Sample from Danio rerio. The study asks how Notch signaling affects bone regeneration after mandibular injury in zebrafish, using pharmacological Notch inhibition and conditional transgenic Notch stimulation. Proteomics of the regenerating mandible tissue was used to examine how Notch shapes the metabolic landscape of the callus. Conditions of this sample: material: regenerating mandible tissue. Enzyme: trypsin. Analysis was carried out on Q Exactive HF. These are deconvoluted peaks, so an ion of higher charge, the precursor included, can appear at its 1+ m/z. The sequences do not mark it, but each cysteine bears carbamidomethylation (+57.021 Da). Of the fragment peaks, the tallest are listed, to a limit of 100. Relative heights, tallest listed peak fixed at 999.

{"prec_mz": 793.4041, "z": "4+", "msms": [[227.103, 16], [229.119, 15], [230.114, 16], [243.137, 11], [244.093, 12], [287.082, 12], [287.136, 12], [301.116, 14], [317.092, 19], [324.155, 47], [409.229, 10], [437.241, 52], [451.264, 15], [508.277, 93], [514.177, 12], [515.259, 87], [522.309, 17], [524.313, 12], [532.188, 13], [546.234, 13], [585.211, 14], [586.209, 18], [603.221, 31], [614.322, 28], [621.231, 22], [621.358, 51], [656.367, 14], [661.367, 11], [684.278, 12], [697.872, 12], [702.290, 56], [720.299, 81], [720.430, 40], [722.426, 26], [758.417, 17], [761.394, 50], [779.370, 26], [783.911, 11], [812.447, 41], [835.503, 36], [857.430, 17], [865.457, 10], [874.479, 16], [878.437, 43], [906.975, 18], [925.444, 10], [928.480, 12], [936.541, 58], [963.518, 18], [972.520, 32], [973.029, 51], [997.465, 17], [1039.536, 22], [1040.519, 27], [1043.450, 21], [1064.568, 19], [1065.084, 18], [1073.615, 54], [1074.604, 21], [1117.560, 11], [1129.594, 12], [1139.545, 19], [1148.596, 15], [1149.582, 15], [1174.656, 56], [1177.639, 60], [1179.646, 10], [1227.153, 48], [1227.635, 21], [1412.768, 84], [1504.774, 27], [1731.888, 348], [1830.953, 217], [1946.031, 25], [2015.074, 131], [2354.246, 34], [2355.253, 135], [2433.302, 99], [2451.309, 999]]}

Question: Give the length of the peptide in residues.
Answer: The peptide has 30 residues.

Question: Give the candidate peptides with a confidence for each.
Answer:
#1 SSCGSAAVPPELALVFGDTHTHTLSLLFSR | secure

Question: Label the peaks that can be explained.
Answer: 2451.309 (y22); 1731.888 (y15); 1830.953 (y16); 2015.074 (y18); 2433.302 (y22-H2O); 508.277 (internal PPELA); 1412.768 (y12); 720.299 (b8); 1177.639 (y21(2+)); 936.541 (y8); 1174.656 (y10); 702.290 (b8-H2O); 1073.615 (y9); 437.241 (internal PPEL); 973.029 (y17(2+)+i); 621.358 (internal PPELAL); 324.155 (internal PPE); 835.503 (y7); 2354.246 (y21); 972.520 (y17(2+)); 603.221 (b7-H2O); 722.426 (y6); 779.370 (b23(3+)); 621.231 (b7); 1043.450 (b11); 1064.568 (y19(2+)); 317.092 (b3-H2O); 963.518 (y17-H2O(2+)); 906.975 (y16-H2O(2+)); 857.430 (y15-H2O(2+)); 522.309 (y4); 874.479 (y24(3+)); 230.114 (internal SAA); 227.103 (internal PE); 656.367 (y11(2+)); 532.188 (b6-H2O); 697.872 (y12-H2O(2+)); 287.136 (internal GSAA); 524.313 (internal PELAL); 783.911 (y14-H2O(2+)); 243.137 (internal EL)

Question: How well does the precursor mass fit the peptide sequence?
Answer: The theoretical m/z is 793.4039, which gives an error of +0.2 ppm.

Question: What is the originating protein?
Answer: Lysosome-associated membrane glycoprotein 1a isoform X1 (lamp1a, A0AC58GLP8), residues 69 to 98.

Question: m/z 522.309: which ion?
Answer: For m/z 522.309, the assignment is y4: the last 4 residues (LFSR), charge 1+.